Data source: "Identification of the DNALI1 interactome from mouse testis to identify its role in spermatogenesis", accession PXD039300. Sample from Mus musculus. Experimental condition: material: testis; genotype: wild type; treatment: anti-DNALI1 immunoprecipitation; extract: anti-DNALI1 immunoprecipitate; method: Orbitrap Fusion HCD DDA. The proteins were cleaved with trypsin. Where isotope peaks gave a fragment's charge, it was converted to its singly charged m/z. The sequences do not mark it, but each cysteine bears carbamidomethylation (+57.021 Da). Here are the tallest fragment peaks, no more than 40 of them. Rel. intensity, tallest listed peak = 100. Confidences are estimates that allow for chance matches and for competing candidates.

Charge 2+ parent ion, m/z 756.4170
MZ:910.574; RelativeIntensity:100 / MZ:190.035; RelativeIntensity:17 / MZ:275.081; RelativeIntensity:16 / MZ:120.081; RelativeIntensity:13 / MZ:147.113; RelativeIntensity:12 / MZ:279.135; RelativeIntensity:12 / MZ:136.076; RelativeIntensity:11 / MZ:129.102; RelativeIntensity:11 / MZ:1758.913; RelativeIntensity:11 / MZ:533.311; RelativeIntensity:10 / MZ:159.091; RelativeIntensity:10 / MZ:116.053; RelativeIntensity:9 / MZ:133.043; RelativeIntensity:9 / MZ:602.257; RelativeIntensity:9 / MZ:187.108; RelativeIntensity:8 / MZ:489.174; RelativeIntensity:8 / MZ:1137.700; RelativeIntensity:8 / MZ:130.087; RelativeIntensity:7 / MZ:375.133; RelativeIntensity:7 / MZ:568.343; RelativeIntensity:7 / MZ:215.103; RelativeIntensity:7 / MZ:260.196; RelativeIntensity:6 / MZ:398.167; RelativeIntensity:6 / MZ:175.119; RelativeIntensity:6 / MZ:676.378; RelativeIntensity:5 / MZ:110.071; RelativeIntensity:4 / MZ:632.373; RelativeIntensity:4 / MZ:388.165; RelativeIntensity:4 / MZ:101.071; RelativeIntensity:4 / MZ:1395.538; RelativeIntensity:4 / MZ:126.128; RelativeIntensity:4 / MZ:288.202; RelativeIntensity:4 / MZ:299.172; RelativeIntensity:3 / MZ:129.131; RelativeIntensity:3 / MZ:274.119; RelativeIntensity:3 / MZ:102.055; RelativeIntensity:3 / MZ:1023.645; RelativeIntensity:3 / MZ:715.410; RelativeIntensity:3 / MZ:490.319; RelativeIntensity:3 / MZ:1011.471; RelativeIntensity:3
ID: DVCNIPLAIVELR
Confidence: confident, 99%
Chemical formula: C66H114N18O20S; Calculated mass: 1510.8177 Da; Cleavages seen: 6 of 12; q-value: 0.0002; Protein's organism: Mus musculus; Order not shown by the fragments: D1-V2, P6-E11
Annotation:
910.574  y8
275.081  internal CN
133.043  imm. C(cam)
602.257  b5
187.108  a2
489.174  b4
1137.700  y10
375.133  b3
215.103  b2
175.119  y1
388.165  internal CNI
288.202  y2
102.055  imm. E
1023.645  y9